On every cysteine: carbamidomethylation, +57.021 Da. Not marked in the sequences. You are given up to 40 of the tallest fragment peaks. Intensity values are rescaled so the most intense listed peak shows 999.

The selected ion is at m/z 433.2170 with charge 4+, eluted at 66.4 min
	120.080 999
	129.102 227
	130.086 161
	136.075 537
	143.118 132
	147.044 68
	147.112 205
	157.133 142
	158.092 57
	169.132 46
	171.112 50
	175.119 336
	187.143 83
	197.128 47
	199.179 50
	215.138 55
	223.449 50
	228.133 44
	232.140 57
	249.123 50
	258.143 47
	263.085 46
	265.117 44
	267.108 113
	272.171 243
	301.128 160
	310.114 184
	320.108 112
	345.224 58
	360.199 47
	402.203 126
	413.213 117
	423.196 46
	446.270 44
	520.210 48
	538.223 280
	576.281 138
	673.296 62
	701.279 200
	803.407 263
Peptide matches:
1) DGHLDYLIGGLYHEK (prob. 0.99)
Modified residues: none
Chemical formula: C79H116N20O24
Calculated mass: 1728.8471 Da
Mass error: -4.8 ppm
Intensity explained: 54%
Backbone bonds with an ion: 8 of 14
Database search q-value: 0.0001
Protein's organism: Mus musculus
Measured neutral mass: 1728.839 Da
Labelled peaks:
	120.080 999 [?]
	129.102 227 [y1-H2O]
	130.086 161 [y1-NH3]
	136.075 537 [Y immonium]
	143.118 132 [int. IG-CO]
	147.044 68 [?]
	147.112 205 [y1]
	157.133 142 [?]
	158.092 57 [?]
	169.132 46 [?]
	171.112 50 [int. IG]
	175.119 336 [?]
	187.143 83 [?]
	197.128 47 [?]
	199.179 50 [?]
	215.138 55 [?]
	223.449 50 [?]
	228.133 44 [int. IGG]
	232.140 57 [?]
	249.123 50 [?]
	258.143 47 [y2-H2O]
	263.085 46 [?]
	265.117 44 [?]
	267.108 113 [int. HE]
	272.171 243 [?]
	301.128 160 [int. YH]
	310.114 184 [b3]
	320.108 112 [?]
	345.224 58 [?]
	360.199 47 [?]
	402.203 126 [y7++]
	413.213 117 [y3]
	423.196 46 [b4]
	446.270 44 [?]
	520.210 48 [b5-H2O]
	538.223 280 [b5]
	576.281 138 [y4]
	673.296 62 [a6]
	701.279 200 [b6]
	803.407 263 [y7]

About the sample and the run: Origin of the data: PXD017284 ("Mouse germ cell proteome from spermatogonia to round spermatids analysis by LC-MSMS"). The sample material stems from Mus musculus. Experimental condition: material: male germ cells; fraction: fraction 2. The proteins were cleaved with trypsin. The peptide ions were fragmented by HCD; the mass spectrometer was Q Exactive HF.